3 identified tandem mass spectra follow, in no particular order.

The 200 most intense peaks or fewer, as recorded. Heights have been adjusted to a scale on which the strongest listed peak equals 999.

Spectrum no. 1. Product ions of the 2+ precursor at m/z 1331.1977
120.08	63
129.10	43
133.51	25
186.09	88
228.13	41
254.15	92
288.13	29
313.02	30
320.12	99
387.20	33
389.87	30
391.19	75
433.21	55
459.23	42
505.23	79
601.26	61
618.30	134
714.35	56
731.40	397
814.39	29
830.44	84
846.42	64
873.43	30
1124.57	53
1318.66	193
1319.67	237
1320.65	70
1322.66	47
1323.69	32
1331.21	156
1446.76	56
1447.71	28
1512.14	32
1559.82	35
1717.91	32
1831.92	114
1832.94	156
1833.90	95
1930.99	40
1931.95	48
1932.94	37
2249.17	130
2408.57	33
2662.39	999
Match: ANIDGFLVGGASLKPEFVDIINSRE (prob. 90%)
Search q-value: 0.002
Protein: Triosephosphate isomerase (DASC09_015520, A0AAV5QHG6)
Stretches of unproven order: A1-N2, I3-F6, L7-V8, A11-S12, P15-V18, S23-E25
Identified fragments:
731.40: y6
1319.67: y11 iso1
1318.66: y11
618.30: b6
1831.92: y17
320.12: internal DGF
186.09: b2
830.44: b8
505.23: y4
391.19: y3
846.42: y7
120.08: Imm-F
601.26: b6-NH3
714.35: b7-NH3
1446.76: y12
433.21: internal IDGF
1322.66: precursor-NH3^2
1930.99: b19
1559.82: y13
1717.91: y15

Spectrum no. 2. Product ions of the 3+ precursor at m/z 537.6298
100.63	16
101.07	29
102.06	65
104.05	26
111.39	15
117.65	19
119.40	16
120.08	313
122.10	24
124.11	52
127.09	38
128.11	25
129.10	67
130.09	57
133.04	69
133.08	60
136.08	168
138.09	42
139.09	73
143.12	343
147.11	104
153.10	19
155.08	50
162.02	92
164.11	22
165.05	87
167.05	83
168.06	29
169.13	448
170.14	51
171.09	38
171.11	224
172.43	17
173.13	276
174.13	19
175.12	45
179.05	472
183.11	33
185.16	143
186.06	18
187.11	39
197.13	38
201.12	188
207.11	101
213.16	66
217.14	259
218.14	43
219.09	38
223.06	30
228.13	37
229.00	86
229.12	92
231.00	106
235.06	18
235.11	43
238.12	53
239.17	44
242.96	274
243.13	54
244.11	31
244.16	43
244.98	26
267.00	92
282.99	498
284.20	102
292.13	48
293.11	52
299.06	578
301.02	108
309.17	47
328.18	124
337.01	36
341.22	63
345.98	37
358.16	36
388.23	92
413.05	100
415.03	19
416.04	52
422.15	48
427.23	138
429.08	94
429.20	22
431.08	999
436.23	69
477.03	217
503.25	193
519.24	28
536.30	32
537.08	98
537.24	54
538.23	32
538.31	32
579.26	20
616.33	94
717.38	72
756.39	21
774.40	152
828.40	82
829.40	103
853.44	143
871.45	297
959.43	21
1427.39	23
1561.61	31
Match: AVLVDLEPGTIDNVR (prob. 99%)
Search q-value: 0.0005
Stretches of unproven order: A1-V2, V4-E7, N13-V14
Identified fragments:
143.12: a2
871.45: y8
171.11: b2
503.25: y4
774.40: y7
853.44: y8-H2O
427.23: y8-H2O^2
284.20: b3
616.33: y5
388.23: y3
717.38: y6
436.23: y8^2
102.06: Imm-E
175.12: y1
756.39: y7-H2O
153.10: b2-H2O

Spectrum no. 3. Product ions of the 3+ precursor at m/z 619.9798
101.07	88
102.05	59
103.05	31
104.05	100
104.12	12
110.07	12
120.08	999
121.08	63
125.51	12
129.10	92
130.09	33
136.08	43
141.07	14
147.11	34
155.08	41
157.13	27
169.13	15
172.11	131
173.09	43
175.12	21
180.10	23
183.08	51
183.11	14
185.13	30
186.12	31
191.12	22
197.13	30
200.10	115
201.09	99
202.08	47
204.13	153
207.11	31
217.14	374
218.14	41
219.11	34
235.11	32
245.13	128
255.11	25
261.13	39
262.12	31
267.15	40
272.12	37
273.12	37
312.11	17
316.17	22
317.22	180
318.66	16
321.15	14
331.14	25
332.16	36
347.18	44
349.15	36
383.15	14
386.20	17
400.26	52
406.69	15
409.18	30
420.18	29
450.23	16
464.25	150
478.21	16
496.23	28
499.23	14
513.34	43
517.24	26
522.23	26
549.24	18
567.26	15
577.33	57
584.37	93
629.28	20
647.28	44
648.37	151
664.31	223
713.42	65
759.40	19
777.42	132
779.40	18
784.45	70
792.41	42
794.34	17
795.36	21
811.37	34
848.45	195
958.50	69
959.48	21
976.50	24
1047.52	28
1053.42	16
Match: MLASNFFAQAEALM[Oxidation]LGK (prob. 99%)
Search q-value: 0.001
Protein: Glucose-6-phosphate isomerase (DASC09_046100, A0AAV5QQR8)
Stretches of unproven order: M1-L2, S4-N5
Identified fragments:
120.08: Imm-F
217.14: a2
664.31: b6
848.45: y8
317.22: y3
204.13: y2
648.37: y6
464.25: y4
777.42: y7
245.13: b2
200.10: internal AQ
104.05: Imm-M
201.09: internal AE
584.37: y6-CH4SO
129.10: y1-H2O
101.07: Imm-Q
784.45: y8-CH4SO
958.50: y9-H2O
713.42: y7-CH4SO
121.08: Imm-F iso1
102.05: Imm-E
577.33: y5
400.26: y4-CH4SO
183.08: internal AE-H2O
202.08: internal SN
647.28: b6-NH3
513.34: y5-CH4SO
173.09: internal AE-CO
218.14: a2 iso1
261.13: internal LM[Oxidation]
273.12: internal ASN
272.12: internal AEA
332.16: internal ALM[Oxidation]
349.15: internal SNF
147.11: y1
811.37: b7
219.11: internal FA
130.09: y1-NH3
262.12: internal NF
186.12: y2-H2O
409.18: internal NFF
185.13: internal LA
420.18: internal ASNF
157.13: internal LA-CO
517.24: b5
331.14: internal SNF-H2O
255.11: internal ASN-H2O
976.50: y9
191.12: internal FA-CO
316.17: b3
959.48: y9-NH3
759.40: y7-H2O
794.34: b7-NH3
499.23: b5-H2O

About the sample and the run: The sample under study is from Saccharomycopsis capsularis. Digestion protease: trypsin. Measured on Q Exactive. Fragments with a clear isotope pattern were recalculated as singly charged ions.